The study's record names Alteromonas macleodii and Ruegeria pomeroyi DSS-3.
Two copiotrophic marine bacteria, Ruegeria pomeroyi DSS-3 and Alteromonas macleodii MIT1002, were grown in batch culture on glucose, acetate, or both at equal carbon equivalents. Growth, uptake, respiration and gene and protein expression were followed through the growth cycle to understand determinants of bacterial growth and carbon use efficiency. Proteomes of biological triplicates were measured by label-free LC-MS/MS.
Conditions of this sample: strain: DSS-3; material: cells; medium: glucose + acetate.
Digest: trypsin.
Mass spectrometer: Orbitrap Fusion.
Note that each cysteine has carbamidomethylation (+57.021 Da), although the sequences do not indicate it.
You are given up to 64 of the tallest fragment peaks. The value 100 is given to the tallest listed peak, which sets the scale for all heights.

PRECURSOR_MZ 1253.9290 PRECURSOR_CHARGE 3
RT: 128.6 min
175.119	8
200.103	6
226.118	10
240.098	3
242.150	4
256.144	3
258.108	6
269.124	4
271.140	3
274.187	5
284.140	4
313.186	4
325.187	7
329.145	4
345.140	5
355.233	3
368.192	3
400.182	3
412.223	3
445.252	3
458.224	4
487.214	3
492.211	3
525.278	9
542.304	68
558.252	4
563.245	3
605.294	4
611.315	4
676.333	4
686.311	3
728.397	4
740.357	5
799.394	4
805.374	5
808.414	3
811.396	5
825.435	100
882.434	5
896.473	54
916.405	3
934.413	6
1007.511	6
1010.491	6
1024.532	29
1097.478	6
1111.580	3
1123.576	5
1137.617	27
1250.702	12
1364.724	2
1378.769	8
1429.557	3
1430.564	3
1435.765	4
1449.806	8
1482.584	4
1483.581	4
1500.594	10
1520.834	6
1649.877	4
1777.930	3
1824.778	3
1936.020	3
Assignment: LSEQFAEEYGCDAPQVSAQEAAQLLQAPWPGNVR
Est. probability: 0.99
Could also be: none
Modified residues: only the fixed ones
Formula: C164H247N45O55S
Precursor mass error: +0.4 ppm
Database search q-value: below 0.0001
Protein match: C4-dicarboxylate transport transcriptional regulatory protein DctD (dctD-1, Q5LS76)
Position in protein: 317-350
Residues whose order the peaks leave open: L1-Q4, G10-D12, P14-V16, S17-A18, P28-W29, G31-N32
Annotated peaks: y1 (175.119); internal-AQ (200.103); internal-PQ (226.118); internal-EQ-H2O (240.098); internal-QL (242.150); internal-PW-CO (256.144); internal-EQ (258.108); internal-PGN (269.124); internal-AAQ (271.140); y2 (274.187); internal-PW (284.140); internal-AQL (313.186); internal-PQV (325.187); internal-AQE (329.145); internal-SEQ (345.140); internal-QLL (355.233); internal-PGNV (368.192); internal-AQEA (400.182); y4 (445.252); b4 (458.224); internal-SEQF (492.211); y5-NH3 (525.278); y5 (542.304); b5 (605.294); internal-PQVSAQ (611.315); b6 (676.333); b7 (805.374); y7-NH3 (808.414); y7 (825.435); y8 (896.473); b8-H2O (916.405); b8 (934.413); y9-NH3 (1007.511); y9 (1024.532); b9 (1097.478); y10 (1137.617); y11 (1250.702); y12 (1378.769); b12 (1429.557); b12 iso1 (1430.564); y13 (1449.806); b13-H2O (1482.584); b13-NH3 (1483.581); b13 (1500.594); y14 (1520.834); y15 (1649.877); y16 (1777.930); b16 (1824.778); y18 (1936.020)